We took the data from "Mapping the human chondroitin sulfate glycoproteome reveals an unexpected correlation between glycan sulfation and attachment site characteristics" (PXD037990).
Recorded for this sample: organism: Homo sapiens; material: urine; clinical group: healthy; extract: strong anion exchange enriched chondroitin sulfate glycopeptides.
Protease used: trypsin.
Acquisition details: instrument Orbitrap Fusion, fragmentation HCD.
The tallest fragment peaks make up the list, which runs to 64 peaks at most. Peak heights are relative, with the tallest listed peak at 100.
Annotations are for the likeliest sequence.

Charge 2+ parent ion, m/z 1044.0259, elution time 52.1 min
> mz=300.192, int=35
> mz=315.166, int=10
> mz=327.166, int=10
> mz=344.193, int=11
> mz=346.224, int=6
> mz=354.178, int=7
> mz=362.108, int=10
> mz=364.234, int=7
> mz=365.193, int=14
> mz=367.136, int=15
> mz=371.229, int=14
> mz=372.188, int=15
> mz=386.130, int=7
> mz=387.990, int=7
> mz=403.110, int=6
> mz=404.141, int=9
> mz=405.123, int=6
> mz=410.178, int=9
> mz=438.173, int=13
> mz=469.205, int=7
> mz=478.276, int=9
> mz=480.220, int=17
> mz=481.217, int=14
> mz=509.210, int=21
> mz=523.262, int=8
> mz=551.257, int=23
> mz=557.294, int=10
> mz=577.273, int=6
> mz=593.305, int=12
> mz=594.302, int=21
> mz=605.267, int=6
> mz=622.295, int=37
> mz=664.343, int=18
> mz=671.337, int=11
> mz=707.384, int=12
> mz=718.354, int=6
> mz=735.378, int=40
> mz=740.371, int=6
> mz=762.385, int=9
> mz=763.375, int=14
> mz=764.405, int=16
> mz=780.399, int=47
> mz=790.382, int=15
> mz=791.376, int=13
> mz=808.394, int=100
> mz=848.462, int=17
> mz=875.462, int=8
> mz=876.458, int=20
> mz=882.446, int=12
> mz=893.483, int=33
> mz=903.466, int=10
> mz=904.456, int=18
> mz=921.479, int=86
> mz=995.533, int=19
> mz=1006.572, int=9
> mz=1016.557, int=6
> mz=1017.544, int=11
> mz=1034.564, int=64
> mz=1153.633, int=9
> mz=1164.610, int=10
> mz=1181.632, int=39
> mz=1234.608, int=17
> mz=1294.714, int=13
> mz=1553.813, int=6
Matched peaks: 300.192 b3 +SVL, 371.229 b4 +A, 557.294 b6 +AD, 671.337 b7 +N, 808.394 b8 +H, 921.479 b9 +L, 1034.564 b10 +I, 1181.632 b11 +F, 1294.714 b12 +I, 404.141 y4-18, 405.123 y4-17, 790.382 b8-18, 791.376 b8-17, 903.466 b9-18, 904.456 b9-17, 1016.557 b10-18, 1017.544 b10-17, 1164.610 b11-17, 780.399 a8, 893.483 a9, 1006.572 a10, 1153.633 a11, 315.166 internal SNI, 364.234 internal HLI, 365.193 internal NHL, 367.136 internal DNH, 372.188 internal IGSN, 438.173 internal ADNH, 478.276 internal NHLI, 480.220 internal DNHL
Interpretation: SVLAADNHLIFIGSNINSSD
Match confidence: 0.90
Alternative assignments: none
Error: +2.0 ppm; Bonds covered: 9 of 19; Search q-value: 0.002; Peptide ends: one end was not made by the enzyme